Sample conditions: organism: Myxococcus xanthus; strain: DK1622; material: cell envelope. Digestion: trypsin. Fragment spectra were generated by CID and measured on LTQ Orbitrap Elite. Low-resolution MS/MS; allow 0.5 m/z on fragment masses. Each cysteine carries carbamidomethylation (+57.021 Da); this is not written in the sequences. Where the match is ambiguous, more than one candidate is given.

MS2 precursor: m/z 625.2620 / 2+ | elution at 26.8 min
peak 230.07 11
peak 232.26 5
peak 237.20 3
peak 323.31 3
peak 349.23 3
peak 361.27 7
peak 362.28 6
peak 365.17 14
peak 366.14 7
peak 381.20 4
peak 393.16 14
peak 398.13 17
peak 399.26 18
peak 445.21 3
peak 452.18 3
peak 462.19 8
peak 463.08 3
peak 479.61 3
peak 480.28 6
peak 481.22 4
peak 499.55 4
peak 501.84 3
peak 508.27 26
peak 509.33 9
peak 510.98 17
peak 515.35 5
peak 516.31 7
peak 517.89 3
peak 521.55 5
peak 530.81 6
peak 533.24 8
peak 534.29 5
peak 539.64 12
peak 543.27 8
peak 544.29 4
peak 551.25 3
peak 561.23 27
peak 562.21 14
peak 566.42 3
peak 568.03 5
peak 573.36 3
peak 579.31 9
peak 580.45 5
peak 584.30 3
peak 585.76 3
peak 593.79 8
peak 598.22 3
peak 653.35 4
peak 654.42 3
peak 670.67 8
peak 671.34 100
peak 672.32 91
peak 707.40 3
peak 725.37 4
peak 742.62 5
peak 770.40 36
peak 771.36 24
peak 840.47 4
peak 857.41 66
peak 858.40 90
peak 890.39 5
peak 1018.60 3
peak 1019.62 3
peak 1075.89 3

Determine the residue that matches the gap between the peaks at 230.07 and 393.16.
Peak-to-peak difference 163.09; matches tyrosine (Y), residue mass 163.06.

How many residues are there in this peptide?
11 residues.

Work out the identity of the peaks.
230.07: b3+ | 232.26: y2+ | 361.27: y3+ | 365.17: a4+ | 393.16: b4+ | 452.18: a5+ | 462.19: b5-H2O+ | 463.08: b5-H2O+ isotope | 480.28: b5+ | 508.27: y4+ | 509.33: y4+ isotope | 510.98: y8++ | 539.64: y9++ | 551.25: a6+ | 561.23: b6-H2O+ | 579.31: b6+ | 653.35: y5-H2O+ | 671.34: y5+ | 770.40: y6+ | 840.47: y7-NH3+ | 857.41: y7+

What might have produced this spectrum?
DGGYSVYM[+15.9949]EGR
Conf.: 99%